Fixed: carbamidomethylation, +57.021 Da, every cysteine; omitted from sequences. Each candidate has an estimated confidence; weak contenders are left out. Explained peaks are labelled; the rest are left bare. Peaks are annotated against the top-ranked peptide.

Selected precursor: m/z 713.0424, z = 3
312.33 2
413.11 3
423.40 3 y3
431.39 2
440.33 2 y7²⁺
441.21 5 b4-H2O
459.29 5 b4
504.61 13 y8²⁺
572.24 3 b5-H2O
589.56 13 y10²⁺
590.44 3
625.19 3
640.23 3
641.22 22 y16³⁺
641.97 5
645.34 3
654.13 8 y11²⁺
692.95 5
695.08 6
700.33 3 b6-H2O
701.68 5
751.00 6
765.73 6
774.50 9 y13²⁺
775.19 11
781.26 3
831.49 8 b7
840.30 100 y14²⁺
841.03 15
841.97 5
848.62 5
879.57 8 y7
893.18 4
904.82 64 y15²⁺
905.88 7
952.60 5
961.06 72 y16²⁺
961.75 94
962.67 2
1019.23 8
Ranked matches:
1. TDLEMQIEGLKE[Methyl]ELAYLK	45%
2. TDLEMQIEGLKEE[Methyl]LAYLK	40%
3. anything else	15%
Protein: Keratin, type I cytoskeletal 19 (KRT19, P08727)
Residues: 198-215
Species: Homo sapiens

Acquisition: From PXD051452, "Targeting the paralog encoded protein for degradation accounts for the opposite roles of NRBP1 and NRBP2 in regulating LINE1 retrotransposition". Organism of origin: Homo sapiens. CHAPS lysis, anti-NRBP1/2 or IgG immunoprecipitation on Protein G Dynabeads, 4–12% Bis-Tris gel, in-gel trypsin digestion; nanoLC C18 on LTQ Orbitrap XL (TOP5) or Orbitrap Elite (TOP25), data-dependent acquisition. Experimental condition: strain: MCF-7; material: cells; extract: immunoprecipitate, in-gel trypsin digest. The sample was digested using trypsin. Fragments were measured at unit resolution, so match them within 0.5 m/z.